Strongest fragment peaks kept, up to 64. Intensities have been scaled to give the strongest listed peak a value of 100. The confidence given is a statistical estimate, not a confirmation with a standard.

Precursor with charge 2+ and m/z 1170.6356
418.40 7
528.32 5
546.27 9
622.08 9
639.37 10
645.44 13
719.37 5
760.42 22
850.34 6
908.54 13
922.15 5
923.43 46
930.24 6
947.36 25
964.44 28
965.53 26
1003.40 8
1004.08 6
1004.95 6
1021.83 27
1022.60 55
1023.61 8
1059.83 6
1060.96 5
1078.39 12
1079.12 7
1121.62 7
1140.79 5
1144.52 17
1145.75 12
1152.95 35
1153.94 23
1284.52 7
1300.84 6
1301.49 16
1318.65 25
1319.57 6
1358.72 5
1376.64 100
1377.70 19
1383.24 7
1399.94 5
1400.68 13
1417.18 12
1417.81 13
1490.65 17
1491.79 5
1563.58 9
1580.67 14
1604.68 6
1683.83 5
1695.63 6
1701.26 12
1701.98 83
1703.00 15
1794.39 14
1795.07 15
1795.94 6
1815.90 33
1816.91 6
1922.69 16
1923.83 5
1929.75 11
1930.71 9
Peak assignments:
418.40	y4
528.32	y5-18
546.27	y5
639.37	b6
645.44	y6
719.37	b7-17
760.42	y7
850.34	b8
908.54	y17^2
923.43	y8
947.36	b9-17
964.44	b9
1022.60	y9
1023.61	y9 isotope
1078.39	y20^2
1121.62	y10
1144.52	b11-18
1300.84	b13-18
1318.65	b13
1319.57	b13 isotope
1358.72	y13-18
1376.64	y13
1377.70	y13 isotope
1400.68	b14-17
1417.81	b14
1490.65	y14
1491.79	y14 isotope
1580.67	b15
1604.68	y15
1683.83	y16-18
1695.63	b16
1701.98	y16
1703.00	y16 isotope
1795.07	b17
1795.94	b17 isotope
1815.90	y17
1816.91	y17 isotope
1929.75	y18
1930.71	y18 isotope
Ranked matches:
#1 AIIINNPNNPTGVVYDVQTLGK (secure, 99%)
PTMs: none | Molecular formula: C104H170N28O33 | Error: +3.5 ppm | Share of listed intensity explained: 71% | Protein match: Aminotransferase (aspC, A0A136WFX4) | Residues the ladder does not order: A1-I2, P10-G12, T19-K22

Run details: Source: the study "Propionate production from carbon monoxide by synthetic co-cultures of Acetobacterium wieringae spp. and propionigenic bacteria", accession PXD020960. The study covers Acetobacterium wieringae and Anaerotignum neopropionicum DSM 3847. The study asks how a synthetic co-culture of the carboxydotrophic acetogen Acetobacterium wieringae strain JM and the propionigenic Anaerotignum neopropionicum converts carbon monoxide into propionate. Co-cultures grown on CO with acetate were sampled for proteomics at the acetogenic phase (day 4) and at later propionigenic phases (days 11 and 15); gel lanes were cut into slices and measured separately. Sample details: strain: Acetobacterium wieringae strain JM + Anaerotignum neopropionicum DSM 3847; material: cell pellet; treatment: carbon monoxide with 20 mM acetate; medium: basal medium with 1 mM formate, 0.1 g/L yeast extract, 20 mM acetate, CO/N2/CO2 (50:30:20) headspace; time: day 4; extract: SDS lysate, in-gel trypsin digest; fraction: gel slice 2. Digestion: trypsin. Fragment spectra were generated by CID and measured on LTQ Orbitrap. Low-resolution MS/MS; allow 0.5 m/z on fragment masses.